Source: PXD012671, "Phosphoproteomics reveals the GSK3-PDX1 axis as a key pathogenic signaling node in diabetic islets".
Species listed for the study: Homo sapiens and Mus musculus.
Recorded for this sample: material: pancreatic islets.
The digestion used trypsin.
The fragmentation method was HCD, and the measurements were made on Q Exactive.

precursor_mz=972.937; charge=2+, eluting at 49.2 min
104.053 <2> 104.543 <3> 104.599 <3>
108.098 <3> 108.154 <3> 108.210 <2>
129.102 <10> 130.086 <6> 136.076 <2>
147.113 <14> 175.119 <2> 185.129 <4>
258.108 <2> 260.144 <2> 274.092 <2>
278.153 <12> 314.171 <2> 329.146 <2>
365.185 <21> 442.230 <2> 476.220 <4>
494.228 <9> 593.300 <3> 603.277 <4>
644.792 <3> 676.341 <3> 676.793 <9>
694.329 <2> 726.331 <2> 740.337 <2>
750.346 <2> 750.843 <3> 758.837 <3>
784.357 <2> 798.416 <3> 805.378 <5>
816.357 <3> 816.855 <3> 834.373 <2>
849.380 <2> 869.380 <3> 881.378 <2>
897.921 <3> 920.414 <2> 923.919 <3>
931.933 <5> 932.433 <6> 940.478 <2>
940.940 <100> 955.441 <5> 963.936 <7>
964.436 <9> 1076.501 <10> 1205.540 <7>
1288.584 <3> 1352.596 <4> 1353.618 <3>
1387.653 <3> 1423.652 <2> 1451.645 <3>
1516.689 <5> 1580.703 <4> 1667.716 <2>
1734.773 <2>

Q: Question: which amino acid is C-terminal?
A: Lysine, symbol K.

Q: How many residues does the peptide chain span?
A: The peptide is 16 residues long.

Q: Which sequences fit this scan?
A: LAEQAERYDEM[Oxidation]VESMK
Conf.: 99%

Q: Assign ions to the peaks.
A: 104.053 (imm. M); 129.102 (y1-H2O); 130.086 (y1-NH3); 136.076 (imm. Y); 147.113 (y1); 185.129 (b2); 258.108 (internal-EQ); 260.144 (y2-H2O); 278.153 (y2); 314.171 (b3); 329.146 (internal-AEQ); 365.185 (y3); 442.230 (b4); 476.220 (y4-H2O); 494.228 (y4); 593.300 (y5); 603.277 (b10++); 676.793 (b11++); 726.331 (b12++); 740.337 (y6); 784.357 (y13-CH4SO++); 798.416 (b7); 805.378 (y7-CH4SO); 816.357 (y13++); 816.855 (y13++ isotope); 834.373 (b14++); 869.380 (y7); 940.940 (parent-CH4SO++); 963.936 (parent-H2O++); 964.436 (parent-NH3++); 1076.501 (b9); 1205.540 (b10); 1288.584 (b11-CH4SO); 1352.596 (b11); 1387.653 (b12-CH4SO); 1423.652 (a12); 1451.645 (b12); 1516.689 (b13-CH4SO); 1580.703 (b13); 1667.716 (b14); 1734.773 (b15-CH4SO)

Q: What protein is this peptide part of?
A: 14-3-3 protein epsilon (YWHAE, P62258, Homo sapiens), residues 13 to 28; number of other genes with the same peptide: 1.